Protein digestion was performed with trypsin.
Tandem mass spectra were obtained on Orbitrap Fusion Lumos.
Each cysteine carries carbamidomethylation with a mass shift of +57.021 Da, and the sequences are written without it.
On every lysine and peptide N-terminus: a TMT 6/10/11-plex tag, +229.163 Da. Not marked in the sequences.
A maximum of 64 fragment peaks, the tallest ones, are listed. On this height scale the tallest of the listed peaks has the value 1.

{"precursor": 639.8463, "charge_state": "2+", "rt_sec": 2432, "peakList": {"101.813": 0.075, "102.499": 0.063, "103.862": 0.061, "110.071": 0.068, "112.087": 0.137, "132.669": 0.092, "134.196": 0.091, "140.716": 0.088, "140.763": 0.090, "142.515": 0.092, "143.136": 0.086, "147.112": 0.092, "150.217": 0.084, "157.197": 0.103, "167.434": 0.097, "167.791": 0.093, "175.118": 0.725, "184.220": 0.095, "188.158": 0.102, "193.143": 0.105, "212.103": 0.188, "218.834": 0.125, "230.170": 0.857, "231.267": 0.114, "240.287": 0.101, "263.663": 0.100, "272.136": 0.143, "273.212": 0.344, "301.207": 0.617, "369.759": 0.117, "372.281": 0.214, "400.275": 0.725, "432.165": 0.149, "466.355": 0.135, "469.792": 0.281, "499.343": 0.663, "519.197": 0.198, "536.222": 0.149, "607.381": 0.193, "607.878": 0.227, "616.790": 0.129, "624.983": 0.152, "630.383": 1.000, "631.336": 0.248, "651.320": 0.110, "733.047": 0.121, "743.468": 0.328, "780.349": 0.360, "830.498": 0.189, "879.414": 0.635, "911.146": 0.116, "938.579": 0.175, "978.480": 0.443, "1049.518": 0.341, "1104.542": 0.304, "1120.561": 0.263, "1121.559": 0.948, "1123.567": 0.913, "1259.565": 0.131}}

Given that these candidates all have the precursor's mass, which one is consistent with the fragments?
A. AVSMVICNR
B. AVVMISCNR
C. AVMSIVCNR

It is B, AVVMISCNR. Matched b and y ions: 6 for A, 11 for B and 6 for C.

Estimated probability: 99%
Labelled peaks: 112.09 (imm. R-NH3), 175.12 (y(1)), 230.17 (intact tag), 272.14 (y(2)-NH3), 273.21 (a(1)), 301.21 (b(1)), 372.28 (a(2)), 400.28 (b(2)), 432.17 (y(3)-NH3), 499.34 (b(3)), 519.20 (y(4)-NH3), 536.22 (y(4)), 630.38 (b(4)), 631.34 (parent-NH3++), 743.47 (b(5)), 780.35 (y(6)), 830.50 (b(6)), 879.41 (y(7)), 978.48 (y(8))